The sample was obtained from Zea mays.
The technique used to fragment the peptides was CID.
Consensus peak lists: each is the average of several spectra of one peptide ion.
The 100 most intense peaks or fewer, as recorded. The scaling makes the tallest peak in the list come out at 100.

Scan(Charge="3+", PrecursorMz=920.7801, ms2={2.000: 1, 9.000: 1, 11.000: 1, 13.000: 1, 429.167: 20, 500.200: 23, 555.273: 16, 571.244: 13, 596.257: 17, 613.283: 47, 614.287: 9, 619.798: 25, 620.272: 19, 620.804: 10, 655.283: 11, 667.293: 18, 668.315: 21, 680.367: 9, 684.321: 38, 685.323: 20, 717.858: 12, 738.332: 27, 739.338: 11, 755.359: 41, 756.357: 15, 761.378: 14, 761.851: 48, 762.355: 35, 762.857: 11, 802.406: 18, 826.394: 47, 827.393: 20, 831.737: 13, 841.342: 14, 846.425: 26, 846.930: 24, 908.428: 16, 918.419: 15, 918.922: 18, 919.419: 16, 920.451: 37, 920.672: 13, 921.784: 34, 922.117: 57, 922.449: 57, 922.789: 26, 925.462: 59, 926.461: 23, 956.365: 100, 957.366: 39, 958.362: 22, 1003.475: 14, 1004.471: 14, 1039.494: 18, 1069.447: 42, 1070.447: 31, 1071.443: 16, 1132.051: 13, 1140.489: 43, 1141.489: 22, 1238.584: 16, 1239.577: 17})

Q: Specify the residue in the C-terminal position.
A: The residue is arginine (R).

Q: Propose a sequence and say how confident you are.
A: NNEAALAAAVANQPVSVAIN(deam)GEDM(ox)AFR
Match confidence: confident, 99%

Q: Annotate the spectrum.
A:
ion	m/z
y8	956.37
b10	925.46
y14²⁺	761.85
b9	826.39
b6	613.28
y10	1140.49
y9	1069.45
b8	755.36
y8 isotope	957.37
b7	684.32
y14²⁺ isotope	762.36
y9 isotope	1070.45
b8-NH3	738.33
b10 isotope	926.46
b5	500.20
y10 isotope	1141.49
y8 2nd isotope	958.36
b4	429.17
b7 isotope	685.32
b9 isotope	827.39
y11²⁺	620.27
b7-NH3	667.29
y17²⁺ isotope	918.92
b13 isotope	1239.58
b6-NH3	596.26
y9 2nd isotope	1071.44
b10-NH3	908.43
y17²⁺ 2nd isotope	919.42
b13	1238.58
b8 isotope	756.36
y17²⁺	918.42
y19²⁺	1003.48
y7	841.34
y14²⁺ 2nd isotope	762.86
b8-NH3 isotope	739.34
y5	655.28
b6 isotope	614.29

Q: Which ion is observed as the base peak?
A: m/z 956.365 corresponds to y8, i.e. the last 8 residues (NGEDMAFR), charge 1+.